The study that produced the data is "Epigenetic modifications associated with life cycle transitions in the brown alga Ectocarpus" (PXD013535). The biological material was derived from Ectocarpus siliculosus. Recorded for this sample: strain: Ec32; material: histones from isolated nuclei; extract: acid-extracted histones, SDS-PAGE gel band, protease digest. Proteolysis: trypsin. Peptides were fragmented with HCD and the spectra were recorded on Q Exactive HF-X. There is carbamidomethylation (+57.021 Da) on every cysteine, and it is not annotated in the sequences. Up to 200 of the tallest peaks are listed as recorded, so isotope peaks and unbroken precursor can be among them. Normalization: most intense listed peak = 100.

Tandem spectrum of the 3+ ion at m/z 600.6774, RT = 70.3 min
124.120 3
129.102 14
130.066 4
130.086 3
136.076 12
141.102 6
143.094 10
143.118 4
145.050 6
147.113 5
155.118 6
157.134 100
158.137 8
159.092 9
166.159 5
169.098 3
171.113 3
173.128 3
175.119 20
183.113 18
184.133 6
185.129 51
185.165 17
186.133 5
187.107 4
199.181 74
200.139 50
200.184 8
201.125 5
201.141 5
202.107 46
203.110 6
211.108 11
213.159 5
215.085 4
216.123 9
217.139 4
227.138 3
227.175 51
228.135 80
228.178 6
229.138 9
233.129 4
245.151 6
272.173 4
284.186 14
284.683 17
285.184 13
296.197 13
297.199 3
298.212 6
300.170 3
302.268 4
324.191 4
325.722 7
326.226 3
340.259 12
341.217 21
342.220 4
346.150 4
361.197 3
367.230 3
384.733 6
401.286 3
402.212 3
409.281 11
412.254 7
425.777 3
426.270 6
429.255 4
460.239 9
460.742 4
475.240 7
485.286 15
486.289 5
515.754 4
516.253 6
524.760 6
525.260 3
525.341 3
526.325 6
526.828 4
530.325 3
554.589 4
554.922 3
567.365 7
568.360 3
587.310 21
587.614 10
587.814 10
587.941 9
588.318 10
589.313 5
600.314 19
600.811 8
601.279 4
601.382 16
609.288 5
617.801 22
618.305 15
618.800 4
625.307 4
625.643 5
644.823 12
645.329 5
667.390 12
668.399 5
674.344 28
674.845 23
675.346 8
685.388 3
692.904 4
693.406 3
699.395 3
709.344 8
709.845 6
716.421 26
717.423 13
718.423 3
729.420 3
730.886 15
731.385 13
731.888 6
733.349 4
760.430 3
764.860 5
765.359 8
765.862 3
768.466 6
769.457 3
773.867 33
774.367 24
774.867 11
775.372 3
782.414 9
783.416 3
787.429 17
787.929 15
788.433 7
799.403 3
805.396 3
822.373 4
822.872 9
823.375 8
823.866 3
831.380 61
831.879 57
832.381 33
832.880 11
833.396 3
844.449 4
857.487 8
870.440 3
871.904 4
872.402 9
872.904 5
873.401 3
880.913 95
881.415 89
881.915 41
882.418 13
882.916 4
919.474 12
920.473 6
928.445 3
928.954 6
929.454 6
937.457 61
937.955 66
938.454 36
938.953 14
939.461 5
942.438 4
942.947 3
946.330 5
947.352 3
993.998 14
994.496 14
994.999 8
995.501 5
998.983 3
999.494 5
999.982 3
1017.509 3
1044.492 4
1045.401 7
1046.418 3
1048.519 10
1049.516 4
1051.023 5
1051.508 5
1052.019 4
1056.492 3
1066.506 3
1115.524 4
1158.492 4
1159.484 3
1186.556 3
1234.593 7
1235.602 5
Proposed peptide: LLLILWEHDHEIIR [very high, 99%]
PTMs: none
Chemical formula: C85H134N22O21
Precursor mass error: +0.5 ppm
Labelled peaks: 159.092 imm W; 175.119 y1; 199.181 a2; 200.184 a2 iso1; 227.175 b2; 228.178 b2 iso1; 340.259 b3; 401.286 y3; 460.239 y7++; 460.742 y7++ iso1; 515.754 y8-H2O++; 516.253 y8-NH3++; 524.760 y8++; 525.260 y8++ iso1; 530.325 y4; 609.288 y9-NH3++; 617.801 y9++; 618.305 y9++ iso1; 667.390 y5; 668.399 y5 iso1; 674.344 y10++; 674.845 y10++ iso1; 675.346 y10++ iso2; 730.886 y11++; 731.385 y11++ iso1; 731.888 y11++ iso2; 782.414 y6; 783.416 y6 iso1; 787.429 y12++; 787.929 y12++ iso1; 788.433 y12++ iso2; 919.474 y7; 920.473 y7 iso1; 1048.519 y8; 1049.516 y8 iso1; 1234.593 y9; 1235.602 y9 iso1
Another precursor seems to contribute: AILNIIVDEEDREGDKINWR, 4+, precursor 600.31. Ions: 185.129 b2; 298.212 b3; 361.197 y2; 412.254 b4; 475.240 y3; 525.341 b5; 716.421 y5; 1017.509 y8